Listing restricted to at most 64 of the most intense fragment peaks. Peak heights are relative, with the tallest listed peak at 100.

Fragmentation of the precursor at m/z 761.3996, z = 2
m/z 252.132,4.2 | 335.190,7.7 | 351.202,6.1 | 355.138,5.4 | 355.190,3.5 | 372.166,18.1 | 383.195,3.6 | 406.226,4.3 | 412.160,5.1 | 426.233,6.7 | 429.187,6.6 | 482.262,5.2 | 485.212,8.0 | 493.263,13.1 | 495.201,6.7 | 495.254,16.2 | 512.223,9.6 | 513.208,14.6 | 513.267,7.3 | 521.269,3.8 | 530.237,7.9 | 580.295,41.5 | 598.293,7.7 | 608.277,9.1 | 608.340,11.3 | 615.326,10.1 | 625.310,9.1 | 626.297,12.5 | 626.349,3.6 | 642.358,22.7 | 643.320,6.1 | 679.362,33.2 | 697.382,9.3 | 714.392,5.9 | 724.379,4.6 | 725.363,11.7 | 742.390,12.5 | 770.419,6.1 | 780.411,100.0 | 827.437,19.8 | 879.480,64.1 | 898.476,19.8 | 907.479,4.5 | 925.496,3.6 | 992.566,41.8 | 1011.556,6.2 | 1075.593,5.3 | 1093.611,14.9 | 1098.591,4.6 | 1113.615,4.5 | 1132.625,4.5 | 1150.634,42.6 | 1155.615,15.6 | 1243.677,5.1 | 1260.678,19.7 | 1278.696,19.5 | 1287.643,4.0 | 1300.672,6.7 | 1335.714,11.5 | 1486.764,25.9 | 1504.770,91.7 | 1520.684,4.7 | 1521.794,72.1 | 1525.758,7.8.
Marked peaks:
| m/z | ion |
|---|---|
| 335.19 | y3+ |
| 406.23 | y4+ |
| 493.26 | y5+ |
| 580.30 | y6+ |
| 679.36 | y7+ |
| 780.41 | y8+ |
| 879.48 | y9+ |
| 992.57 | y10+ |
| 1093.61 | y11+ |
| 1150.63 | y12+ |
| 1278.70 | y13+ |
| 1335.71 | y14+ |
| 372.17 | b3+ |
| 429.19 | b4+ |
| 530.24 | b5+ |
| 643.32 | b6+ |
| 742.39 | b7+ |
| 1075.59 | y11-H2O+ |
| 1132.63 | y12-H2O+ |
| 1260.68 | y13-H2O+ |
| 355.14 | b3-NH3+ |
| 412.16 | b4-NH3+ |
| 512.22 | b5-H2O+ |
| 513.21 | b5-NH3+ |
| 625.31 | b6-H2O+ |
| 626.30 | b6-NH3+ |
| 724.38 | b7-H2O+ |
| 725.36 | b7-NH3+ |
| 615.33 | a6+ |
| 714.39 | a7+ |
| 1521.79 | prec+ |
Candidate: WGQGTLVTVSSASTK - very high, 99%
PTMs: none | Cleavages seen: 12 of 14 | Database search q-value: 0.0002 | Protein: Immunoglobulin gamma-1 heavy chain (P0DOX5) | Residues: 109-123 | Precursor neutral mass: 1520.785 Da

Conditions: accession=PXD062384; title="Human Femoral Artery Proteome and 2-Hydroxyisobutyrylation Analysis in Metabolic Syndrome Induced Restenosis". The biological source of the sample is Homo sapiens. Protein digestion was performed with trypsin. What were the spectra measured on? timsTOF Pro. Fragment peaks have been charge-reduced to 1+ wherever their charge could be determined.